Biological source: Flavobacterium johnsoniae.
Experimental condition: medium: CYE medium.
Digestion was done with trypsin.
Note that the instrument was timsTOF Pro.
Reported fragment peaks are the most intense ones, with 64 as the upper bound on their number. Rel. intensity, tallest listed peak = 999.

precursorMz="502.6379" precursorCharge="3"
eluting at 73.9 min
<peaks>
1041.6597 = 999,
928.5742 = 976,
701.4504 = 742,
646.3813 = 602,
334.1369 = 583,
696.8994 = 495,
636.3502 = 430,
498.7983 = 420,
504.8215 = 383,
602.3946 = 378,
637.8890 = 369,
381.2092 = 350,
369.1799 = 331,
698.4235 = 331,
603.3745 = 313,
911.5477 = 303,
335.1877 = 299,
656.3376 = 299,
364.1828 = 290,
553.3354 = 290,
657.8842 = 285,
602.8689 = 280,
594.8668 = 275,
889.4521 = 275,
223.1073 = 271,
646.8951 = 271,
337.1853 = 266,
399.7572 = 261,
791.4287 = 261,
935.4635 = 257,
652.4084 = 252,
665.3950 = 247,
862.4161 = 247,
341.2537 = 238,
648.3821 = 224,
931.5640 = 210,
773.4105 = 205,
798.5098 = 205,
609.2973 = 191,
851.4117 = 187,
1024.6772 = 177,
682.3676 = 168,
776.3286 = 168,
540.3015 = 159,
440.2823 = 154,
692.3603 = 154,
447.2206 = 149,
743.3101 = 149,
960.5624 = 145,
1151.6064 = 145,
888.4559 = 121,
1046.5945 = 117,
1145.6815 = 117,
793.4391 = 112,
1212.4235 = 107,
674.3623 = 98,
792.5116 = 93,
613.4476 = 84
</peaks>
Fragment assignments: 1041.6597 y9; 928.5742 y8; 701.4504 y6; 646.3813 y11^2; 696.8994 y12^2; 602.3946 y5; 603.3745 y10^2 13C; 911.5477 y8-17; 364.1828 internal SYL; 602.8689 y10^2; 341.2537 y3-18; 440.2823 internal LNLV; 692.3603 b6; 447.2206 b4-18; 674.3623 b6-18
Assignment: ITSYLNLVDKIVK
Reliability: 99%
Alternatives: -
Mods: none
Formula: C70H120N16O20
Theoretical neutral mass: 1504.8865 Da
Bonds covered: 8 of 12
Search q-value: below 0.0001
Measured neutral mass: 1504.892 Da